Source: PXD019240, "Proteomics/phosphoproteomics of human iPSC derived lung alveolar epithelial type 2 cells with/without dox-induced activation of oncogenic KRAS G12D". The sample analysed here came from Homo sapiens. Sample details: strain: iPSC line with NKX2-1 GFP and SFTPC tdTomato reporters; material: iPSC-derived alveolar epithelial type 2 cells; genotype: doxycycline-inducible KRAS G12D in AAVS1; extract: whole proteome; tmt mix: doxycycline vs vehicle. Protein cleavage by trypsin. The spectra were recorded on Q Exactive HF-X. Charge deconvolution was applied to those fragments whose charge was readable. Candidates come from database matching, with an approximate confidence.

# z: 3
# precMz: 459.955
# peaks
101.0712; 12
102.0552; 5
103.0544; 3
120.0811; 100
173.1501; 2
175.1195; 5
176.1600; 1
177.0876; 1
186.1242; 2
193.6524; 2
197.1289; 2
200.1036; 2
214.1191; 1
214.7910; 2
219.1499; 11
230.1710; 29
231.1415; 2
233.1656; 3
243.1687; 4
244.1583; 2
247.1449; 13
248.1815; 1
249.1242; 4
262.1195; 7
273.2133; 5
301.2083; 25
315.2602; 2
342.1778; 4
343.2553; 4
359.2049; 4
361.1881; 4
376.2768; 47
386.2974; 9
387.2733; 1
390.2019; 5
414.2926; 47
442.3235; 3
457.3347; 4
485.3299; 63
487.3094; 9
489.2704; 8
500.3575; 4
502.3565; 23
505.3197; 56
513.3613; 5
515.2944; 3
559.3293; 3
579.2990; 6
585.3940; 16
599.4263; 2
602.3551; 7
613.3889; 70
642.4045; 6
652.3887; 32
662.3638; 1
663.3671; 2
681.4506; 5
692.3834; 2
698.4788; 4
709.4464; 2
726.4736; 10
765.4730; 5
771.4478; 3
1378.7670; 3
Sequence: [+229.1629]-AIAQLFEK[+229.1629] (confidence 99%)
Molecular formula: C59[13C]8H110N12[15N]2O16; Calculated monoisotopic mass: 1376.8433 Da; Bonds covered: 7 of 7
Identified fragments: immonium Q (101.07), immonium E (102.06), immonium F (120.08), int AQ (200.10), cleaved tag (230.17), y2-H2O²⁺ (244.16), a1 (273.21), b1 (301.21), y1 (376.28), a2 (386.30), int LFE (390.20), b2 (414.29), a3 (457.33), b3 (485.33), y2-H2O (487.31), y2 (505.32), a4 (585.39), b4 (613.39), y3 (652.39), a5 (698.48), b5-NH3 (709.45), b5 (726.47), y4 (765.47)